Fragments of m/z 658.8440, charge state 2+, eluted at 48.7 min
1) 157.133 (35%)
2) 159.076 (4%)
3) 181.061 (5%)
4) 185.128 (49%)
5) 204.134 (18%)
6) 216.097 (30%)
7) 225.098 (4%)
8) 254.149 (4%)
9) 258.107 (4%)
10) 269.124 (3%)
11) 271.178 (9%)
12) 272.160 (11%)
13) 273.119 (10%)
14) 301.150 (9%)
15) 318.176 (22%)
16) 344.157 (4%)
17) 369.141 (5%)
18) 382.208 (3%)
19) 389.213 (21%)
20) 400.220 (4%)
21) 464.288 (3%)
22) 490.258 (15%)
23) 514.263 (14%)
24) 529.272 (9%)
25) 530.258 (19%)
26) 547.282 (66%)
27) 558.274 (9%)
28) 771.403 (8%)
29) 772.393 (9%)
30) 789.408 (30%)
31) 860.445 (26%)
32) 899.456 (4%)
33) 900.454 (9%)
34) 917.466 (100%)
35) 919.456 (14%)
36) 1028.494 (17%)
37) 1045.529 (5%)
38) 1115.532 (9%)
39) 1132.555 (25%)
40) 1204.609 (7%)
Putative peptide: LASQGAELGTANGK
Confidence: firm
PTMs: none
Monoisotopic mass: 1315.6732 Da
Mass error: +0.2 ppm
Cleavages seen: 10 of 13
Protein match: Uncharacterized protein (Bd0149, Q6MRD8)
Location: 330-343
Protein's organism: Bdellovibrio bacteriovorus
Order not shown by the fragments: L1-A2, E7-L8, G13-K14
Fragment ions: 204.134 -> y2; 318.176 -> y3; 389.213 -> y4; 490.258 -> y5; 547.282 -> y6; 789.408 -> y8; 860.445 -> y9; 917.466 -> y10; 1045.529 -> y11; 1132.555 -> y12; 185.128 -> b2; 272.160 -> b3; 400.220 -> b4; 301.150 -> y3-NH3; 529.272 -> y6-H2O; 530.258 -> y6-NH3; 771.403 -> y8-H2O; 899.456 -> y10-H2O; 1028.494 -> y11-NH3; 514.263 -> y11-H2O^2; 1115.532 -> y12-NH3; 558.274 -> y12-NH3^2; 254.149 -> b3-H2O; 382.208 -> b4-H2O; 157.133 -> a2; 159.076 -> AS internal; 216.097 -> SQ internal; 258.107 -> GAE internal; 273.119 -> SQG internal; 344.157 -> ASQG internal

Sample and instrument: Whole cell extracts or sucrose-gradient fractions digested with LysC/trypsin (iST PreOmics kit); nano-LC C18 with DMSO/formic acid gradients; data-dependent positive mode on Q Exactive (HCD) or LTQ Orbitrap Velos (CID); MaxQuant label-free quantification. Conditions of this sample: organism: Bdellovibrio bacteriovorus; material: cells; extract: whole cell extract; method: Q Exactive, HCD, 120 min gradient. The proteins underwent trypsin digestion. MS/MS fragmentation: HCD.